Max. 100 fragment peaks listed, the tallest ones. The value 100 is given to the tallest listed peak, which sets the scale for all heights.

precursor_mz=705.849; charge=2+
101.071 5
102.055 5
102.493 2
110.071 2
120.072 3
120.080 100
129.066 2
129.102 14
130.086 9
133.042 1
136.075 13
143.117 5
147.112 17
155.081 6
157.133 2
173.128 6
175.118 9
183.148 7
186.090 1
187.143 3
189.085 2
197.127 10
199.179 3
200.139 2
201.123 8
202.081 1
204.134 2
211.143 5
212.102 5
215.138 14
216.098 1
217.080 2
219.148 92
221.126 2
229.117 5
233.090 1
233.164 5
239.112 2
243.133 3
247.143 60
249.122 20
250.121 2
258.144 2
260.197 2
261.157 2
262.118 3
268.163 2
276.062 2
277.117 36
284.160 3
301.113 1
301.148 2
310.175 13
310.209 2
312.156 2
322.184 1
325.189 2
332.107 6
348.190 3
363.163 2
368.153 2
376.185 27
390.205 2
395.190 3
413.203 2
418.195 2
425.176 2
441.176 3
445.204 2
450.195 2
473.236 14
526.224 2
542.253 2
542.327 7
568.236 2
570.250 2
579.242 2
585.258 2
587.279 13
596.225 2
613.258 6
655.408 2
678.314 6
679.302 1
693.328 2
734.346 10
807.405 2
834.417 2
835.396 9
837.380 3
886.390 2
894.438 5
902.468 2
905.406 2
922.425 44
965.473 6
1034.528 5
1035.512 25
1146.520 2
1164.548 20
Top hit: VFEISTFNYYK (99%)
Formula: C69H95N13O19
Backbone bonds with an ion: 9 of 10
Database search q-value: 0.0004
Protein: Actin-binding protein F (abpF, Q54ET6)
Protein's organism: Dictyostelium discoideum
Measured neutral mass: 1409.683 Da
Order not shown by the fragments: V1-F2
Peak labels:
* 102.055 = imm E
* 120.080 = imm F
* 129.102 = y1-H2O
* 130.086 = y1-NH3
* 136.075 = imm Y
* 147.112 = y1
* 173.128 = int IS-CO
* 189.085 = int ST
* 201.123 = int IS
* 215.138 = int EI-CO
* 219.148 = a2
* 221.126 = int TF-CO
* 243.133 = int EI
* 247.143 = b2
* 249.122 = int TF
* 262.118 = int FN
* 277.117 = int FE
* 310.175 = y2
* 348.190 = a3
* 363.163 = int TFN
* 376.185 = b3
* 425.176 = int FNY
* 441.176 = int NYY
* 450.195 = int STFN
* 473.236 = y3
* 526.224 = int TFNY
* 570.250 = y4-NH3
* 587.279 = y4
* 734.346 = y5
* 835.396 = y6
* 905.406 = y7-NH3
* 922.425 = y7
* 1035.512 = y8
* 1164.548 = y9

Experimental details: Species in the dataset: Dictyostelium discoideum and Salmonella enterica subsp. enterica serovar Typhimurium str. 14028S. Sample details: fraction: gel slice 3. The digesting enzyme was trypsin. Instrument: Q Exactive (fragmentation by HCD).